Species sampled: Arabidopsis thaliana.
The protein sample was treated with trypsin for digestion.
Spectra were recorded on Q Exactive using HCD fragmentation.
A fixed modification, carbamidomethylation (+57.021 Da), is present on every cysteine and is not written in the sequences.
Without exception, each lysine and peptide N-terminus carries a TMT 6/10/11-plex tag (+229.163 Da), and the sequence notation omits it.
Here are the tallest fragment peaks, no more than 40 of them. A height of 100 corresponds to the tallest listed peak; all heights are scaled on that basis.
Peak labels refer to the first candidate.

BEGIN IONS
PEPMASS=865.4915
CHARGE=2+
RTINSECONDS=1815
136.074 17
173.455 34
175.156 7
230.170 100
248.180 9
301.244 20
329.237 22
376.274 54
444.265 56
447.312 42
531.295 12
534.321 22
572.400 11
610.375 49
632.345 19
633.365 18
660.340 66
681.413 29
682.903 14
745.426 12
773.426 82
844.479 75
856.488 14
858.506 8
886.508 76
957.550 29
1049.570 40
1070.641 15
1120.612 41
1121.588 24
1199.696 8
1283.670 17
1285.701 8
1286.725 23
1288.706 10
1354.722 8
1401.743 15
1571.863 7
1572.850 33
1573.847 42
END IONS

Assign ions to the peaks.
376.274 = y1 +K; 447.312 = y2 +A; 610.375 = y3 +Y; 681.413 = y4 +A; 844.479 = y5 +Y; 957.550 = y6 +I; 1070.641 = y7 +L; 1199.696 = y8 +E; 1286.725 = y9 +S; 1401.743 = y10 +D; 329.237 = b1 +V; 444.265 = b2 +D; 531.295 = b3 +S; 660.340 = b4 +E; 773.426 = b5 +L; 886.508 = b6 +I; 1049.570 = b7 +Y; 1120.612 = b8 +A; 1283.670 = b9 +Y; 1354.722 = b10 +A; 301.244 = a1; 632.345 = a4; 745.426 = a5; 858.506 = a6; 856.488 = precursor-H2O(2+); 136.074 = immonium Y; 230.170 = whole tag

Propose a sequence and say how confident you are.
{"VDSELIYAYAK": 0.99}

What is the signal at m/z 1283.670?
The ion at m/z 1283.670 is b9, corresponding to the first 9 residues (VDSELIYAY), charge 1+.